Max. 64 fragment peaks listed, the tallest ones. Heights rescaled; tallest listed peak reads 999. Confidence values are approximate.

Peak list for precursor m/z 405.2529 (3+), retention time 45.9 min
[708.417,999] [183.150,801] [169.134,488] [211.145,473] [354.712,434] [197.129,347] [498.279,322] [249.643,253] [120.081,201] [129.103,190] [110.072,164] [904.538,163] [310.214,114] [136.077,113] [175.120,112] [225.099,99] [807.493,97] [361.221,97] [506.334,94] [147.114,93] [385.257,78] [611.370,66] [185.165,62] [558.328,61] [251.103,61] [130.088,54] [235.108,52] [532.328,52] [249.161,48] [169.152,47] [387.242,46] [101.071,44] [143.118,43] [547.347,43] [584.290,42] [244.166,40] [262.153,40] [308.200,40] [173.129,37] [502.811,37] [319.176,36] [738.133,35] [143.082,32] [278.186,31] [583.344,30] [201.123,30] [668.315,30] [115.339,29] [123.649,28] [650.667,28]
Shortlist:
* PIVPVPIHVSR (0.99)
PTMs: none
Molecular formula: C57H96N16O13
Precursor error: +2.1 ppm
Bonds covered: 9 of 10
Precursor neutral mass: 1212.737 Da
Peptide ends: one end was not made by the enzyme
Fragment annotation: y1 (175.120); y2 (262.153); y3 (361.221); y4 (498.279); y4++ (249.643); y5 (611.370); y6 (708.417); y6++ (354.712); y7 (807.493); y8 (904.538); b2 (211.145); b3 (310.214); b5 (506.334); a2 (183.150); int. VP-CO (169.134); int. VP (197.129); imm H (110.072)

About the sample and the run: Derived from Saccharomyces cerevisiae. The sample: material: mitochondria; method: Orbitrap Exploris 480, DDA positive mode. Enzyme: trypsin.